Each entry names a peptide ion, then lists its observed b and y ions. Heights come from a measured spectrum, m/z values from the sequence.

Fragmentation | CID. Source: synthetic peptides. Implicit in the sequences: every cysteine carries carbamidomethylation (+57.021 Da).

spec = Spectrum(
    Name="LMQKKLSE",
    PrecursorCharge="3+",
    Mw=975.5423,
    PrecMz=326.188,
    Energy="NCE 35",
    peaks=[(148.06, 5, "y(1)"), (235.09, 9, "y(2)"), (245.13, 4, "b(2)"), (315.19, 2, "b(5)^2"), (366.72, 15, "y(6)^2"), (371.74, 2, "b(6)^2"), (415.25, 10, "b(7)^2"), (432.24, 100, "y(7)^2")]
)

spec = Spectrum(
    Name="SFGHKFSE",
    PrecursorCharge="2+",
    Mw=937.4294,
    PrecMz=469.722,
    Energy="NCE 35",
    peaks=[(148.06, 9, "y(1)"), (235.11, 36, "b(2)"), (292.13, 5, "b(3)"), (324.16, 9, "y(5)^2"), (352.68, 81, "b(6)^2"), (382.16, 17, "y(3)"), (396.20, 29, "b(7)^2"), (426.21, 30, "y(7)^2"), (429.19, 11, "b(4)"), (510.26, 18, "y(4)"), (557.28, 14, "b(5)"), (647.31, 15, "y(5)"), (704.35, 100, "b(6)"), (791.38, 15, "b(7)")]
)

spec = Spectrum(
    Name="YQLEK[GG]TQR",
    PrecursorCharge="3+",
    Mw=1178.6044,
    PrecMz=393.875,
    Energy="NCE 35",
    peaks=[(175.12, 5, "y(1)"), (292.13, 42, "b(2)"), (303.18, 12, "y(2)"), (323.69, 31, "y(4)^2"), (388.21, 4, "y(5)^2"), (404.23, 21, "y(3)"), (405.21, 9, "b(3)"), (439.22, 2, "b(6)^2"), (444.75, 100, "y(6)^2"), (503.25, 1, "b(7)^2"), (508.78, 5, "y(7)^2"), (534.26, 12, "b(4)"), (646.36, 4, "y(4)")]
)

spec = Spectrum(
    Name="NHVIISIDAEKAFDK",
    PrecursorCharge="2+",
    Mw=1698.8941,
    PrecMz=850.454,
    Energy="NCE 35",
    peaks=[(252.11, 28, "b(2)"), (262.14, 9, "y(2)"), (351.18, 52, "b(3)"), (404.71, 4, "y(7)^2"), (409.21, 7, "y(3)"), (462.23, 6, "y(8)^2"), (464.26, 44, "b(4)"), (480.25, 26, "y(4)"), (482.27, 7, "b(9)^2"), (518.77, 7, "y(9)^2"), (546.79, 6, "b(10)^2"), (562.29, 4, "y(10)^2"), (577.35, 41, "b(5)"), (608.34, 17, "y(5)"), (610.84, 4, "b(11)^2"), (618.83, 30, "y(11)^2"), (646.35, 24, "b(12)^2"), (664.38, 15, "b(6)"), (675.37, 9, "y(12)^2"), (719.89, 20, "b(13)^2"), (724.90, 9, "y(13)^2"), (737.38, 24, "y(6)"), (777.46, 76, "b(7)"), (793.43, 31, "y(14)^2"), (808.42, 31, "y(7)"), (892.49, 26, "b(8)"), (923.45, 35, "y(8)"), (963.53, 20, "b(9)"), (1036.53, 24, "y(9)"), (1092.57, 17, "b(10)"), (1123.56, 100, "y(10)"), (1220.66, 15, "b(11)"), (1236.65, 78, "y(11)"), (1291.70, 13, "b(12)"), (1349.73, 91, "y(12)"), (1438.77, 11, "b(13)"), (1448.80, 41, "y(13)"), (1553.80, 13, "b(14)")]
)

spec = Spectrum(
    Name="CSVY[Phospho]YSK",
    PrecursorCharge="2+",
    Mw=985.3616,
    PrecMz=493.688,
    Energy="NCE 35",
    peaks=[(147.11, 3, "y(1)"), (234.14, 11, "y(2)"), (248.07, 19, "b(2)"), (347.14, 14, "b(3)"), (370.16, 25, "y(5)^2"), (397.21, 30, "y(3)"), (413.67, 2, "y(6)^2"), (590.17, 9, "b(4)"), (640.24, 100, "y(4)"), (739.31, 88, "y(5)"), (753.23, 5, "b(5)"), (826.34, 16, "y(6)"), (840.26, 4, "b(6)")]
)

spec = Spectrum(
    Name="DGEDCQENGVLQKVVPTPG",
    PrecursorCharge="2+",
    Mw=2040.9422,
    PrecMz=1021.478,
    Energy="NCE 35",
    peaks=[(371.19, 22, "y(4)"), (470.26, 5, "y(5)"), (697.42, 12, "y(7)"), (705.21, 2, "b(6)"), (786.85, 8, "b(14)^2"), (813.42, 4, "y(15)^2"), (825.48, 7, "y(8)"), (834.26, 4, "b(7)"), (836.39, 13, "b(15)^2"), (870.93, 1, "y(16)^2"), (884.91, 3, "b(16)^2"), (935.44, 26, "b(17)^2"), (938.57, 25, "y(9)"), (948.30, 4, "b(8)"), (963.96, 4, "y(18)^2"), (983.96, 3, "b(18)^2"), (1005.32, 1, "b(9)"), (1037.64, 1, "y(10)"), (1094.66, 6, "y(11)"), (1104.39, 13, "b(10)"), (1208.70, 6, "y(12)"), (1217.47, 6, "b(11)"), (1337.74, 3, "y(13)"), (1345.53, 9, "b(12)"), (1473.63, 2, "b(13)"), (1572.70, 13, "b(14)"), (1671.76, 100, "b(15)"), (1869.86, 2, "b(17)")]
)

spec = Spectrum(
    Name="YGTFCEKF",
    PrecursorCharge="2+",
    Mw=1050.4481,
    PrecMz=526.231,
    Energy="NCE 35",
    peaks=[(166.09, 18, "y(1)"), (221.09, 7, "b(2)"), (294.18, 22, "y(2)"), (322.14, 3, "b(3)"), (365.67, 14, "y(5)^2"), (416.19, 5, "y(6)^2"), (423.22, 6, "y(3)"), (443.69, 100, "b(7)^2"), (444.70, 10, "y(7)^2"), (469.21, 5, "b(4)"), (583.25, 10, "y(4)"), (629.24, 2, "b(5)"), (730.32, 8, "y(5)"), (758.28, 4, "b(6)"), (831.37, 5, "y(6)"), (886.38, 12, "b(7)"), (888.39, 3, "y(7)")]
)